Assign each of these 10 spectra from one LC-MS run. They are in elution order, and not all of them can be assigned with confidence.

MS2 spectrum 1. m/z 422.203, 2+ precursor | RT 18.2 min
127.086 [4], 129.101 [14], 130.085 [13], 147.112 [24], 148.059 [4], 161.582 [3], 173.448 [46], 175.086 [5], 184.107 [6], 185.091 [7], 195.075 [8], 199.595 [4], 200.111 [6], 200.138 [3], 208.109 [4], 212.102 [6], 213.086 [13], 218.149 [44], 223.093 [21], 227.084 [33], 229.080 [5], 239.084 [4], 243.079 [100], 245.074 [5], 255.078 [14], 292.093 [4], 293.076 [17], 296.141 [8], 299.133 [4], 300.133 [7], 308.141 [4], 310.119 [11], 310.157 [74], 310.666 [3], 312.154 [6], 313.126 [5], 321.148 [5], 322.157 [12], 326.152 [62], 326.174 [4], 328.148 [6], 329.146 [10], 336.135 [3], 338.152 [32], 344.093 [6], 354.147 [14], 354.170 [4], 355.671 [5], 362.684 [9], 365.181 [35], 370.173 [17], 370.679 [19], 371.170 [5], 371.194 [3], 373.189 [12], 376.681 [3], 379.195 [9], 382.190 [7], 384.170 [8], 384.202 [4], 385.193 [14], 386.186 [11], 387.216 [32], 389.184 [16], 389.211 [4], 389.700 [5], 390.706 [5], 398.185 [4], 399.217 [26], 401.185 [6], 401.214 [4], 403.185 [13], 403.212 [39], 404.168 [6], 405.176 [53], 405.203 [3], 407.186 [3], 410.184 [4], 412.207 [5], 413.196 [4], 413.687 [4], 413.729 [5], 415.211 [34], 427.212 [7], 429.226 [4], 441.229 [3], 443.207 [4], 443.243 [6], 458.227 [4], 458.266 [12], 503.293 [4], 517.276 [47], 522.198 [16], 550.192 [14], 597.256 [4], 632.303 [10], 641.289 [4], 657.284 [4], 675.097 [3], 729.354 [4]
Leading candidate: NPDPW(+15.99)AK
Probability: 0.50
Other contenders: NPDP(+15.99)WAK [0.25]
Peak identities, assuming the first: 147.112 (y_1); 218.149 (y_2); 517.276 (y_4); 632.303 (y_5); 729.354 (y_6); 365.181 (y_6²⁺); 212.102 (b_2); 129.101 (y_1-H2O); 130.085 (y_1-NH3); 200.138 (y_2-H2O); 308.141 (y_5-NH3²⁺); 195.075 (b_2-NH3); 184.107 (a_2); 299.133 (a_3); 413.196 (precursor-H2O²⁺); 413.687 (precursor-NH3²⁺)

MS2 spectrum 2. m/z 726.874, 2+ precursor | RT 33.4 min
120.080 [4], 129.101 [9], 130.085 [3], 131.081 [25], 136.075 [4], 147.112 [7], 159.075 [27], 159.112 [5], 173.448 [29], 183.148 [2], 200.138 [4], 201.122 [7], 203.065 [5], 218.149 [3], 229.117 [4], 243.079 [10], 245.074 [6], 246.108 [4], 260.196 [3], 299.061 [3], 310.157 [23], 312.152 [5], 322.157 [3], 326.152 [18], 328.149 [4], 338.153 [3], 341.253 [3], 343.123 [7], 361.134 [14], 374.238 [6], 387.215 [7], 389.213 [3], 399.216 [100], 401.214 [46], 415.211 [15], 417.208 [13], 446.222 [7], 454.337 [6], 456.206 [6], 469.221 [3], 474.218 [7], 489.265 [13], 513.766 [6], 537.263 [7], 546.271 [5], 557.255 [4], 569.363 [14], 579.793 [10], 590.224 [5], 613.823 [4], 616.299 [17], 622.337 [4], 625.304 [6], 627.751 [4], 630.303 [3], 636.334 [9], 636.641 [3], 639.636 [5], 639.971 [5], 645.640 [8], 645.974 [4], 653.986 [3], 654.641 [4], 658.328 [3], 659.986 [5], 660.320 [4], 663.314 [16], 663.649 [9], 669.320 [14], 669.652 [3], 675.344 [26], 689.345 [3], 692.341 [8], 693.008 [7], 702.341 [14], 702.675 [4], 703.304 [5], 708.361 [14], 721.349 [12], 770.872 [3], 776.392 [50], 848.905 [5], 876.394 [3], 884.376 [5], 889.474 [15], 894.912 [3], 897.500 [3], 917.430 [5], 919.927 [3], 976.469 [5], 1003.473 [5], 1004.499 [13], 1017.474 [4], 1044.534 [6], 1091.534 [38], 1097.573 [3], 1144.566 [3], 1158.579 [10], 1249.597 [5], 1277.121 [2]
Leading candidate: KIVLDPSGSM(+15.99)NIY
Probability: 0.75
Peak identities: 884.376 (y_8); 341.253 (b_3); 454.337 (b_4); 569.363 (b_5); 897.500 (b_9); 1044.534 (b_10); 1158.579 (b_11); 579.793 (b_11²⁺); 636.334 (b_12²⁺); 513.766 (b_10-H2O²⁺); 136.075 (Y immonium)

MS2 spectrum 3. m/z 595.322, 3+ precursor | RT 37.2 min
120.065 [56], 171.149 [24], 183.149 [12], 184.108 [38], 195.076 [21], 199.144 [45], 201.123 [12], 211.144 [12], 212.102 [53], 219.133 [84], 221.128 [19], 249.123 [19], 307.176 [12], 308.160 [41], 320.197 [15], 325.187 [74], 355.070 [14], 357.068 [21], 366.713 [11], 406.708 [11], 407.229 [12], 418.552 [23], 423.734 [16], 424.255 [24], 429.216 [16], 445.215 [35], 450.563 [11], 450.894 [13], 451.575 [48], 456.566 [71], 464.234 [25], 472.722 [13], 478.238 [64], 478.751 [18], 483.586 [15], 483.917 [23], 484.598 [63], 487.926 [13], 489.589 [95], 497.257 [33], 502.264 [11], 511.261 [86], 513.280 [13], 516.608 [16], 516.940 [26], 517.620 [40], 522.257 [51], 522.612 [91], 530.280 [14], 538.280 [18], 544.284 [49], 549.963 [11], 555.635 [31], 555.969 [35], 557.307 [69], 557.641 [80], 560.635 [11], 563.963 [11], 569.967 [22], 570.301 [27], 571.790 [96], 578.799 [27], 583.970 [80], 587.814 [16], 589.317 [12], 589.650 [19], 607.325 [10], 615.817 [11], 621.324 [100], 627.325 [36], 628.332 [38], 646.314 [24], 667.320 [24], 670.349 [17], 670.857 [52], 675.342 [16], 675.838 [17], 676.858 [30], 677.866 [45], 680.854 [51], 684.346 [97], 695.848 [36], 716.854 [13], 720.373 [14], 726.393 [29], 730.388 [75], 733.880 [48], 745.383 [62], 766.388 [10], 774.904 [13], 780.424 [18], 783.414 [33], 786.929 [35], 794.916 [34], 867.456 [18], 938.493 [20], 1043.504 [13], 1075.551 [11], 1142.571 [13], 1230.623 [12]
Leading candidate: NPLVWVHASPEHVVVT
Probability: 0.99
Peak identities: 120.065 (y_1); 219.133 (y_2); 780.424 (y_7); 867.456 (y_8); 938.493 (y_9); 1075.551 (y_10); 538.280 (y_10²⁺); 587.814 (y_11²⁺); 680.854 (y_12²⁺); 730.388 (y_13²⁺); 786.929 (y_14²⁺); 557.307 (y_15³⁺); 212.102 (b_2); 325.187 (b_3); 424.255 (b_4); 423.734 (b_7²⁺); 1230.623 (b_11); 615.817 (b_11²⁺); 684.346 (b_12²⁺); 733.880 (b_13²⁺); 783.414 (b_14²⁺); 201.123 (y_2-H2O); 195.076 (b_2-NH3); 307.176 (b_3-H2O); 308.160 (b_3-NH3); 407.229 (b_4-NH3); 675.342 (b_12-H2O²⁺); 675.838 (b_12-NH3²⁺); 774.904 (b_14-NH3²⁺); 184.108 (a_2); 589.317 (precursor-H2O³⁺); 589.650 (precursor-NH3³⁺); 557.641 (y_15³⁺ isotope)

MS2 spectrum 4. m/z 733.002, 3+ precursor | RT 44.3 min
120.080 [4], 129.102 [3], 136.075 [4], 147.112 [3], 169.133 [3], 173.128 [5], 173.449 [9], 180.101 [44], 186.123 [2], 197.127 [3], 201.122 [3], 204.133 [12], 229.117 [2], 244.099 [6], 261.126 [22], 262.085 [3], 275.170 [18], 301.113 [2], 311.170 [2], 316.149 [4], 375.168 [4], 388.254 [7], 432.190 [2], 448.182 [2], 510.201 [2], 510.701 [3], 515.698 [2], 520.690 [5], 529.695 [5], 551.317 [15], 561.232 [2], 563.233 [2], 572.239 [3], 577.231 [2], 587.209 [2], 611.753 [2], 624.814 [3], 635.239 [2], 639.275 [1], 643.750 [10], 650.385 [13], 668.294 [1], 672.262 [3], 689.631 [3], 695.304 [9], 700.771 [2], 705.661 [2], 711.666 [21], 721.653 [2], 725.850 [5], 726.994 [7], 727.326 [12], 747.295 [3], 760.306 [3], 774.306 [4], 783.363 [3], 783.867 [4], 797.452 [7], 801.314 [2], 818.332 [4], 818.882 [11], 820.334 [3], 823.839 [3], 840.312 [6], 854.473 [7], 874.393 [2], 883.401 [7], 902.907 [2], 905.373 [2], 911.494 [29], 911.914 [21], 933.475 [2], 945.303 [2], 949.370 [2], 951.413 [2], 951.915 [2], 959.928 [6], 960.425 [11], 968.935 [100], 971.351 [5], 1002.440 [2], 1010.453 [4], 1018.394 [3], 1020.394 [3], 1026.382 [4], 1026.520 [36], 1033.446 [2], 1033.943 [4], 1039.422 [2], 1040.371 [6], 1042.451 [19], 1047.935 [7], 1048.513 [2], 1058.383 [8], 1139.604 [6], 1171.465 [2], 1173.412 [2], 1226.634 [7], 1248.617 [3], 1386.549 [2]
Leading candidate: none found

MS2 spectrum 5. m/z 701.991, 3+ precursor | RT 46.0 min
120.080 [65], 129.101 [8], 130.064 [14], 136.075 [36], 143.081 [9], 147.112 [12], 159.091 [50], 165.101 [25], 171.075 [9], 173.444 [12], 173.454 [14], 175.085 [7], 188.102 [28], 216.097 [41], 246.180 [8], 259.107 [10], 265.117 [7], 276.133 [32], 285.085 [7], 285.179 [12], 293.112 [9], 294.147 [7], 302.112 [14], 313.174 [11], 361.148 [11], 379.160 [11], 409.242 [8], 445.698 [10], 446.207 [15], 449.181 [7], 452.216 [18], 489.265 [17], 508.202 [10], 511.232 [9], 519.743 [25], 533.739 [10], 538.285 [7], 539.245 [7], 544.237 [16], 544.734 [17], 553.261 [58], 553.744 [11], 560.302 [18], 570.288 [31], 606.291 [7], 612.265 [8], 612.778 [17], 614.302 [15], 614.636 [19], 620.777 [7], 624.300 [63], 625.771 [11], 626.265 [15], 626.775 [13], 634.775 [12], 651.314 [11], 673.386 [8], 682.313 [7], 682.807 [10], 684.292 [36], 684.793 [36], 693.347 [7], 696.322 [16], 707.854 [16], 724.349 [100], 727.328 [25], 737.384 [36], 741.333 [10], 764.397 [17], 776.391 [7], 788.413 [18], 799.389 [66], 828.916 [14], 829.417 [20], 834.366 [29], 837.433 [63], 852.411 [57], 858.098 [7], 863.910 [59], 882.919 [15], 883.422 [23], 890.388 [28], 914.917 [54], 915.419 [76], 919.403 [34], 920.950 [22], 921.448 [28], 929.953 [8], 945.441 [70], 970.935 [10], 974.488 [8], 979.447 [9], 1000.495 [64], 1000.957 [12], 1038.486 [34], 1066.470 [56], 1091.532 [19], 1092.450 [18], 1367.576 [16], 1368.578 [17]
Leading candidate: FQGDREWFWDLATGTM(+15.99)K
Probability: 0.99
Peak identities: 147.112 (y_1); 294.147 (y_2); 452.216 (y_4); 553.261 (y_5); 624.300 (y_6); 737.384 (y_7); 852.411 (y_8); 1038.486 (y_9); 519.743 (y_9²⁺); 914.917 (y_15²⁺); 276.133 (b_2); 919.403 (b_7); 1066.470 (b_8); 533.739 (b_8²⁺); 626.775 (b_9²⁺); 1367.576 (b_10); 684.292 (b_10²⁺); 129.101 (y_1-H2O); 489.265 (y_5-CH4SO); 560.302 (y_6-CH4SO); 606.291 (y_6-H2O); 673.386 (y_7-CH4SO); 788.413 (y_8-CH4SO); 974.488 (y_9-CH4SO); 511.232 (y_9-NH3²⁺); 882.919 (y_15-CH4SO²⁺); 259.107 (b_2-NH3); 449.181 (int(FWD)); 120.080 (F immonium); 159.091 (W immonium); 684.793 (b_10²⁺ isotope); 883.422 (y_15-CH4SO²⁺ isotope); 915.419 (y_15²⁺ isotope); 1368.578 (b_10 isotope)

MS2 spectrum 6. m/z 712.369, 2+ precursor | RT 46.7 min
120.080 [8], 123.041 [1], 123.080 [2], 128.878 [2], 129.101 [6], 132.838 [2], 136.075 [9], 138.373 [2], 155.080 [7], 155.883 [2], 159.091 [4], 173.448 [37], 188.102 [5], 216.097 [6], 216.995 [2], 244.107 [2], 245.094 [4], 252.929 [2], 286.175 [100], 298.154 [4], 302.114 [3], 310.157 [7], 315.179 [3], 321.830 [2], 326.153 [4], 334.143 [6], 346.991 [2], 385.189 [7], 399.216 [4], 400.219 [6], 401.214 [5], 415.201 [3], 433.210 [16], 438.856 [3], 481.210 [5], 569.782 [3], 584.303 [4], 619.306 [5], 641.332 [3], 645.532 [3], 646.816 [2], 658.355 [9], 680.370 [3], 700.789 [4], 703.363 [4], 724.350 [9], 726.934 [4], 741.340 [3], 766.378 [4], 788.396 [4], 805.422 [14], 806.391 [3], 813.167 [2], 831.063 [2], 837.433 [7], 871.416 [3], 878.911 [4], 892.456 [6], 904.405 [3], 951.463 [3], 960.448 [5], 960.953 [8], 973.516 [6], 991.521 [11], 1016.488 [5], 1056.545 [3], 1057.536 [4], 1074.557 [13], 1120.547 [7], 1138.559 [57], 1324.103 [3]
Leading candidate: WKETLFSVM(+15.99)PGL
Probability: 0.99
Peak identities: 286.175 (y_3); 433.210 (y_4); 619.306 (y_6); 766.378 (y_7); 315.179 (b_2); 658.355 (b_5); 805.422 (b_6); 892.456 (b_7); 991.521 (b_8); 1138.559 (b_9); 569.782 (b_9²⁺); 646.816 (b_11²⁺); 415.201 (y_4-H2O); 298.154 (b_2-NH3); 641.332 (b_5-NH3); 788.396 (b_6-NH3); 973.516 (b_8-H2O); 1074.557 (b_9-CH4SO); 1120.547 (b_9-H2O); 680.370 (precursor-CH4SO²⁺); 703.363 (precursor-H2O²⁺); 155.080 (int(PG)); 245.094 (int(M(+15.99)P)); 302.114 (int(M(+15.99)PG)); 334.143 (int(SVM(+15.99))); 481.210 (int(FSVM(+15.99))); 120.080 (F immonium); 159.091 (W immonium)

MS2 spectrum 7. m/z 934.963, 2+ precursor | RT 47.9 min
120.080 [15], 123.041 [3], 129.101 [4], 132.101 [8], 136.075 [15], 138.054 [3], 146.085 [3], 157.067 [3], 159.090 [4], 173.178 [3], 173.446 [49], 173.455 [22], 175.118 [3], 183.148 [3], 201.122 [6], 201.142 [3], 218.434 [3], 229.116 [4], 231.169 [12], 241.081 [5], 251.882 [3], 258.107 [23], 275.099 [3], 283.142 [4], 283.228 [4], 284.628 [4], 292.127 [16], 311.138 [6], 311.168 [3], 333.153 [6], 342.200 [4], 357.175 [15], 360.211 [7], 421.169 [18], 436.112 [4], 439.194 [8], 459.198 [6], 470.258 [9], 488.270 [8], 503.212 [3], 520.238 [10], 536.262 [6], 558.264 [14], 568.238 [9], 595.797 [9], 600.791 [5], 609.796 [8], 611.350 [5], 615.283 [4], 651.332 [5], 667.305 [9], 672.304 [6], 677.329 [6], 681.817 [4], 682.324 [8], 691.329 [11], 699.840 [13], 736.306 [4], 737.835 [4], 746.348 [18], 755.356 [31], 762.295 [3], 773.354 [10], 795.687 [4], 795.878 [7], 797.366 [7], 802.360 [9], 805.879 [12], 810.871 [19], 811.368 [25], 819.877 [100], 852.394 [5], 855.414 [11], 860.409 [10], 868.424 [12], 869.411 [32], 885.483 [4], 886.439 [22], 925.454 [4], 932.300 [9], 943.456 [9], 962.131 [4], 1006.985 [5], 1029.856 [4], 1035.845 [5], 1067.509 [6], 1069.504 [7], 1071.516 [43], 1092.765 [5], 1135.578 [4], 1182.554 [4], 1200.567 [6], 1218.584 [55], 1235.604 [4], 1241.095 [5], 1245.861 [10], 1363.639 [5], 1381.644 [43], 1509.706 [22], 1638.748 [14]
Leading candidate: FSSHVGGTLGQFYQEVL
Probability: 0.99
Peak identities: 132.101 (y_1); 231.169 (y_2); 360.211 (y_3); 488.270 (y_4); 651.332 (y_5); 459.198 (b_4); 558.264 (b_5); 615.283 (b_6); 672.304 (b_7); 773.354 (b_8); 886.439 (b_9); 943.456 (b_10); 1071.516 (b_11); 536.262 (b_11²⁺); 1218.584 (b_12); 609.796 (b_12²⁺); 1381.644 (b_13); 691.329 (b_13²⁺); 1509.706 (b_14); 755.356 (b_14²⁺); 1638.748 (b_15); 819.877 (b_15²⁺); 869.411 (b_16²⁺); 342.200 (y_3-H2O); 470.258 (y_4-H2O); 868.424 (b_9-H2O); 925.454 (b_10-H2O); 1200.567 (b_12-H2O); 600.791 (b_12-H2O²⁺); 1363.639 (b_13-H2O); 682.324 (b_13-H2O²⁺); 746.348 (b_14-H2O²⁺); 810.871 (b_15-H2O²⁺); 811.368 (b_15-NH3²⁺); 860.409 (b_16-H2O²⁺); 201.122 (int(EV-CO)); 229.116 (int(EV)); 258.107 (int(QE)); 283.142 (int(FY-CO)); 292.127 (int(YQ)); 311.138 (int(FY)); 333.153 (int(GQF)); 357.175 (int(QEV)); 421.169 (int(YQE)); 439.194 (int(QFY)); 520.238 (int(YQEV)); 568.238 (int(FYQE)); 120.080 (F immonium); 136.075 (Y immonium)

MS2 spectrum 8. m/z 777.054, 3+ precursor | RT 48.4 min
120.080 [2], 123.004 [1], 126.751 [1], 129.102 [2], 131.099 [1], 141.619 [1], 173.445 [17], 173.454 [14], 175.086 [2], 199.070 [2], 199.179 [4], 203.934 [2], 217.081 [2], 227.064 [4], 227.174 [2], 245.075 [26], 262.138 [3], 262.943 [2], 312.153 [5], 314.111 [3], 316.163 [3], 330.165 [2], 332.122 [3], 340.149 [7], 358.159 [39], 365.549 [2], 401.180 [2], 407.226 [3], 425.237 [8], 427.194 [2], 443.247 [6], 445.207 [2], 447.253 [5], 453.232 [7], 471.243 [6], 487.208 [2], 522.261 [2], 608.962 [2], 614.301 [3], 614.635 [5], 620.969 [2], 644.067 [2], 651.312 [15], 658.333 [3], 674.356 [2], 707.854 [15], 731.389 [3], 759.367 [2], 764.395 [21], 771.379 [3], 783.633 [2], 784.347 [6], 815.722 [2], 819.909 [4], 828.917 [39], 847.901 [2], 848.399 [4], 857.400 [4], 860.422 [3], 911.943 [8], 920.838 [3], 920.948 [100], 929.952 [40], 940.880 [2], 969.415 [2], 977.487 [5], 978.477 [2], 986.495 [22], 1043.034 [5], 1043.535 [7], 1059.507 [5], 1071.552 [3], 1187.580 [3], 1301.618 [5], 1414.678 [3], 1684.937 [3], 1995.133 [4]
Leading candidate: EDLIW(+15.99)ELLNQAQEHFGKDK
Probability: 0.90
Peak identities: 262.138 (y_2); 447.253 (y_4); 860.422 (y_7); 1059.507 (y_9); 1187.580 (y_10); 1301.618 (y_11); 651.312 (y_11²⁺); 707.854 (y_12²⁺); 764.395 (y_13²⁺); 828.917 (y_14²⁺); 929.952 (y_15²⁺); 986.495 (y_16²⁺); 1043.034 (y_17²⁺); 245.075 (b_2); 358.159 (b_3); 471.243 (b_4); 129.102 (y_1-H2O); 819.909 (y_14-H2O²⁺); 920.948 (y_15-H2O²⁺); 977.487 (y_16-H2O²⁺); 227.064 (b_2-H2O); 340.149 (b_3-H2O); 453.232 (b_4-H2O); 784.347 (b_6-H2O); 217.081 (a_2); 330.165 (a_3); 443.247 (a_4); 771.379 (precursor-NH3³⁺); 199.179 (int(LI-CO)); 227.174 (int(LI)); 314.111 (int(W(+15.99)E-H2O)); 316.163 (int(IW(+15.99))); 332.122 (int(W(+15.99)E)); 427.194 (int(IW(+15.99)E-H2O)); 445.207 (int(IW(+15.99)E)); 120.080 (F immonium); 1043.535 (y_17²⁺ isotope)

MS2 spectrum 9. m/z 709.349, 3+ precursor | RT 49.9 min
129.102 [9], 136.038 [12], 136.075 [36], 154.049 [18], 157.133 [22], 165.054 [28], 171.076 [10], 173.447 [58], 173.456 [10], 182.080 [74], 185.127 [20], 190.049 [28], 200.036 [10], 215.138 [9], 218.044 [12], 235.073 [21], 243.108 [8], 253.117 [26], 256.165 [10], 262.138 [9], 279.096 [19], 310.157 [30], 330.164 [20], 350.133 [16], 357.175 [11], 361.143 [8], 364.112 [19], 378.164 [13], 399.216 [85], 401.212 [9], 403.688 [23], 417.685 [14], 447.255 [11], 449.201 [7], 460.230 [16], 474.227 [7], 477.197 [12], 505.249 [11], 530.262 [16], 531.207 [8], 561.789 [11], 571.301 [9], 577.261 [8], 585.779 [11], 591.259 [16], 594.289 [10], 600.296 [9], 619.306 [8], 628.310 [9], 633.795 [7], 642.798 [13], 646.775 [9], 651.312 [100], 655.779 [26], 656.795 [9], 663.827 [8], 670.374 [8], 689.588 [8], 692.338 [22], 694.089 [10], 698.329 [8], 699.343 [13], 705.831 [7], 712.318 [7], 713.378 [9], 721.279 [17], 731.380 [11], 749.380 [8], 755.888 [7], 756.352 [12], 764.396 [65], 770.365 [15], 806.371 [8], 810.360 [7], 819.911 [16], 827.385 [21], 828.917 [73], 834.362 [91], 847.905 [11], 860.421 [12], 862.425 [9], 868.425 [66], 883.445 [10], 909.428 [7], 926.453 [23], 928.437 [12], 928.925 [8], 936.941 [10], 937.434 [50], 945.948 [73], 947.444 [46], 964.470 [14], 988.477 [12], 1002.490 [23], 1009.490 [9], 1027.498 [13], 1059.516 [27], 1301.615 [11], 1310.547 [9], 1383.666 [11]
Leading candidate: AIAANEADAVTLDAGLVYDAY
Probability: 0.99
Peak identities: 182.080 (y_1); 253.117 (y_2); 531.207 (y_4); 185.127 (b_2); 256.165 (b_3); 756.352 (b_8); 827.385 (b_9); 926.453 (b_10); 1027.498 (b_11); 1383.666 (b_15); 350.133 (y_3-H2O); 810.360 (b_9-NH3); 909.428 (b_10-NH3); 1009.490 (b_11-H2O); 157.133 (a_2); 136.075 (Y immonium)

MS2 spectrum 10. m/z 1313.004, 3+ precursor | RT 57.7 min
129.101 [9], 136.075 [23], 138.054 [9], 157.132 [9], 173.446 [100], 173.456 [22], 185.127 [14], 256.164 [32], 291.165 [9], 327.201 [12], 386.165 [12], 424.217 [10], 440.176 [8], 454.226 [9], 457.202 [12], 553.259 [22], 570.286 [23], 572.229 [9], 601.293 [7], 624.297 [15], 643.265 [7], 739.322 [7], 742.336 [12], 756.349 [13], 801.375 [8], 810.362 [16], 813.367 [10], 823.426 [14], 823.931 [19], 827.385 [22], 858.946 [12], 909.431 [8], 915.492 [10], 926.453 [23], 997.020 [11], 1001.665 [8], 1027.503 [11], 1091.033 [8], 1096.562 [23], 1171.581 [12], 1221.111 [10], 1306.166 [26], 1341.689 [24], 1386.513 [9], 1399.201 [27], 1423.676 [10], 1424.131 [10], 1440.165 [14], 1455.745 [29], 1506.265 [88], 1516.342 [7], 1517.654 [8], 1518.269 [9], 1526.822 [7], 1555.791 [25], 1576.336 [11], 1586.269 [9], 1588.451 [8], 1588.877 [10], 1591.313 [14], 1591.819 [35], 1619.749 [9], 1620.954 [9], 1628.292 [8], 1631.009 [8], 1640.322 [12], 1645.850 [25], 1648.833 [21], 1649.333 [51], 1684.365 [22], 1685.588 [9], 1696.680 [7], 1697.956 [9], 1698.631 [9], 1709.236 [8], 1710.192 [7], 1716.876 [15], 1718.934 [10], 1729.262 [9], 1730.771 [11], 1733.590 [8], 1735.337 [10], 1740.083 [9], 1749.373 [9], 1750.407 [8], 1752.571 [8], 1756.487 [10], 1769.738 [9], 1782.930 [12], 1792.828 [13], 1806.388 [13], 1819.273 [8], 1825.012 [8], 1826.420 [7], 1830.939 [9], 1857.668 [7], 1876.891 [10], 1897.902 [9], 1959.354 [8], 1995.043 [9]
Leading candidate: AIAANEADAVTLDAGLVYDAYLAPN(-17.03)NLKPVVAEFYGSK
Probability: 0.35
Other contenders: AIAANEADAVTLDAGLVYDAYLAPNN(-17.03)LKPVVAEFYGSK [0.35]
Peak identities, assuming the first: 291.165 (y_3); 454.226 (y_4); 601.293 (y_5); 801.375 (y_7); 1096.562 (y_10); 1645.850 (y_15); 823.426 (y_15²⁺); 1716.876 (y_16); 858.946 (y_16²⁺); 915.492 (y_17²⁺); 997.020 (y_18²⁺); 1171.581 (y_21²⁺); 1221.111 (y_22²⁺); 1306.166 (y_24²⁺); 1341.689 (y_25²⁺); 1399.201 (y_26²⁺); 1455.745 (y_27²⁺); 1506.265 (y_28²⁺); 1555.791 (y_29²⁺); 1591.313 (y_30²⁺); 1648.833 (y_31²⁺); 185.127 (b_2); 256.164 (b_3); 327.201 (b_4); 570.286 (b_6); 756.349 (b_8); 827.385 (b_9); 926.453 (b_10); 1027.503 (b_11); 129.101 (y_1-H2O); 1640.322 (y_31-NH3²⁺); 424.217 (b_5-NH3); 553.259 (b_6-NH3); 624.297 (b_7-NH3); 739.322 (b_8-NH3); 810.362 (b_9-NH3); 909.431 (b_10-NH3); 157.132 (a_2); 386.165 (int(AANE)); 440.176 (int(EFY)); 136.075 (Y immonium); 823.931 (y_15²⁺ isotope); 1591.819 (y_30²⁺ isotope); 1649.333 (y_31²⁺ isotope)

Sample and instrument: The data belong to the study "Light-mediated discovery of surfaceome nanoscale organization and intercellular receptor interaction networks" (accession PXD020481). Experimental condition: organism: Homo sapiens; material: purified holo-transferrin coupled to thiorhodamine singlet oxygen generator; biocytin-hydrazide: 5 mM; method: nanoLC reversed phase C18, Orbitrap Fusion Lumos, data-dependent acquisition. The digesting enzyme was trypsin. MS/MS fragmentation: HCD.